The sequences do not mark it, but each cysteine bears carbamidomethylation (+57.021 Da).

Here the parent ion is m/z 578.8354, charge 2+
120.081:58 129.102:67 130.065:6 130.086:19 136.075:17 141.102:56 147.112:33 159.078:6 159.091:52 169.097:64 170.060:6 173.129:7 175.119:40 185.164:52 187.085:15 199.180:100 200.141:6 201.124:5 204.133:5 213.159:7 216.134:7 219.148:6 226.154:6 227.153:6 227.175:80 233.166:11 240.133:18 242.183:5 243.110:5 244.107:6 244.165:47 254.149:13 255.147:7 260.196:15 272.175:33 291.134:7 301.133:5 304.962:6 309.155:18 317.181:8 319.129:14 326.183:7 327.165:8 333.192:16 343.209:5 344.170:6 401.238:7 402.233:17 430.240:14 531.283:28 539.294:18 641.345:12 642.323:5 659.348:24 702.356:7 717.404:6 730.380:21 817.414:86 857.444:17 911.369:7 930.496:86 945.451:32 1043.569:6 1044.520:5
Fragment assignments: 175.119 [y(1)]; 343.209 [y(3)]; 430.240 [y(4)]; 531.283 [y(5)]; 659.348 [y(6)]; 730.380 [y(7)]; 817.414 [y(8)]; 930.496 [y(9)]; 1043.569 [y(10)]; 227.175 [b(2)]; 326.183 [y(3)-17]; 641.345 [y(6)-18]; 642.323 [y(6)-17]; 199.180 [a(2)]
Hits:
- ILLSAQTSPAR 99%
PTMs: none
Molecular formula: C50H89N15O16
Calculated mass: 1155.6612 Da
Backbone bonds with an ion: 9 of 10
From protein: Fas-activated serine/threonine kinase (Fastk, Q9JIX9)
Organism: Mus musculus
Neutral mass: 1155.656 Da
Probable co-eluting peptide: IVGWYHTGPK [z=2] - 147.112 [y(1)]; 213.159 [b(2)]; 244.165 [y(2)]; 402.233 [y(4)]; 539.294 [y(5)]; 702.356 [y(6)]; 945.451 [y(8)]; 1044.520 [y(9)]

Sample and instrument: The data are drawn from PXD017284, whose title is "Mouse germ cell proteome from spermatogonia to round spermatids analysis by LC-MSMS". Sample species: Mus musculus. Lysis in urea/thiourea/SDS buffer, DTT reduction, IAM alkylation, trypsin digestion; high-pH reversed-phase fractionation into five fractions; Ultimate 3000 nanoLC with Q Exactive HF data-dependent MS/MS. Sample conditions: material: male germ cells; fraction: fraction 5. The enzyme used for digestion was trypsin. Fragmentation by HCD; spectra measured on Q Exactive HF.